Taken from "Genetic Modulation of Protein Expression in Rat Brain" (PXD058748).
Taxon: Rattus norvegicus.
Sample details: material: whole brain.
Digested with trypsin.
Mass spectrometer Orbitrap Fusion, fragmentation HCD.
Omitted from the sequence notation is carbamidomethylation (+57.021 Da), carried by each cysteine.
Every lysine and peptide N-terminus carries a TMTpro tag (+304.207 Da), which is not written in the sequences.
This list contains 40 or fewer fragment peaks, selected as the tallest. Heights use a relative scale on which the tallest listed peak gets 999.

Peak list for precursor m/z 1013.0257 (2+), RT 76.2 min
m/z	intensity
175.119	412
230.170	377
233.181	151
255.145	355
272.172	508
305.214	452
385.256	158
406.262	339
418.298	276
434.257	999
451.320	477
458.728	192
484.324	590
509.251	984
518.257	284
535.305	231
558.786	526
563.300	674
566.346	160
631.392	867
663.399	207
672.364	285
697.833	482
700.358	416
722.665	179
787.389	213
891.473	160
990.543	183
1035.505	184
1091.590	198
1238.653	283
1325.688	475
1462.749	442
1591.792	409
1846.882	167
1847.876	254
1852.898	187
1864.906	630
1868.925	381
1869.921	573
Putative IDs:
1) EEHSFTVMEFVLPR | 0.99
PTMs: only the fixed ones
Chemical formula: C86[13C]7H142N20[15N]2O26S
Theoretical neutral mass: 2024.0362 Da
Precursor mass error: +0.3 ppm
Neutral mass: 2024.037 Da
Ion assignments: y1 = 175.119, y2-NH3 = 255.145, y2 = 272.172, whole tag = 305.214, y3 = 385.256, a1 = 406.262, b1 = 434.257, y4 = 484.324, a2 = 535.305, b7-H2O^2+ = 558.786, b2 = 563.300, y5 = 631.392, a3 = 672.364, b9^2+ = 697.833, b3 = 700.358, b4 = 787.389, y7 = 891.473, y8 = 990.543, b6 = 1035.505, y9 = 1091.590, y10 = 1238.653, y11 = 1325.688, y12 = 1462.749, y13 = 1591.792